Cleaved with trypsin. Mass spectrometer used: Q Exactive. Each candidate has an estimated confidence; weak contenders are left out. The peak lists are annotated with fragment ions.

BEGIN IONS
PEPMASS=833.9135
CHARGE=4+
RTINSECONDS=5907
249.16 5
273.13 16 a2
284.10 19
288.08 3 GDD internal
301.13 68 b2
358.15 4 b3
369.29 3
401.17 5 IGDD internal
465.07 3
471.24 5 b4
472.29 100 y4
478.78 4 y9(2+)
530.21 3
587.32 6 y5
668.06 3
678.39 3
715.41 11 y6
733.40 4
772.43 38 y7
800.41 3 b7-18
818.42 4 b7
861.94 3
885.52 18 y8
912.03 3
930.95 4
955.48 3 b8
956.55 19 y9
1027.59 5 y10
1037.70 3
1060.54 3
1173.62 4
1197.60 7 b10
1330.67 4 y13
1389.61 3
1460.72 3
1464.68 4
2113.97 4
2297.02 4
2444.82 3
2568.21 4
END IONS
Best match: YHGLLFSHLEYIGDDLEGDMAAIGKDPVTR
Assignment confidence: fairly high
Formula: C149H226N38O47S | Calculated mass: 3331.6183 Da | Error: +2.0 ppm | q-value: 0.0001 | Stretches of unproven order: Y1-H2, L5-S7, L9-E10, Y11-E17, G18-M20, P27-R30